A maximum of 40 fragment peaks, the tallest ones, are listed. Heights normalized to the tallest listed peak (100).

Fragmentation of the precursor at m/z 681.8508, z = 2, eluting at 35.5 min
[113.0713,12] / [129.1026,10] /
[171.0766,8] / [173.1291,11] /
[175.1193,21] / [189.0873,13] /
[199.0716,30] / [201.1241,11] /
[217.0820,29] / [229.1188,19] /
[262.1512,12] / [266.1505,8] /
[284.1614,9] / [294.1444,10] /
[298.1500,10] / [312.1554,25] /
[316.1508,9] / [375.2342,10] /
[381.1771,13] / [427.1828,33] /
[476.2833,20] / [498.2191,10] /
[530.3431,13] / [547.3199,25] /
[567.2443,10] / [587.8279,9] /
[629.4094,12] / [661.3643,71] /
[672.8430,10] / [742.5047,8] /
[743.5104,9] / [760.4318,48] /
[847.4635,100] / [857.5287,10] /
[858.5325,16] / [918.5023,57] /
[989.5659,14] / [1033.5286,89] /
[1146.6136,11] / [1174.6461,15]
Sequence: ESIDASVNATLSR
Conf.: 99%
Mods: none
Measured neutral mass: 1361.687 Da
What each peak is:
y1: 175.1193
y2: 262.1512
y3: 375.2342
y4: 476.2833
y5: 547.3199
y6: 661.3643
y7: 760.4318
y8: 847.4635
y9: 918.5023
y10: 1033.5286
y11: 1146.6136
b2: 217.0820
b2-H2O: 199.0716
b3-H2O: 312.1554
b4-H2O: 427.1828
b5-H2O: 498.2191
a2: 189.0873
p-H2O^2: 672.8430
int SI-CO: 173.1291
int SI: 201.1241
int ID: 229.1188
int SID: 316.1508

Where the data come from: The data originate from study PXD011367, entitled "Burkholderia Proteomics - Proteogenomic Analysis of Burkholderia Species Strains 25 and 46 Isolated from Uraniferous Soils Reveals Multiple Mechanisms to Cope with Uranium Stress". Organism: Burkholderia sp. H5.7(2011). Proteins were proteolysed with trypsin. Measured on Q Exactive.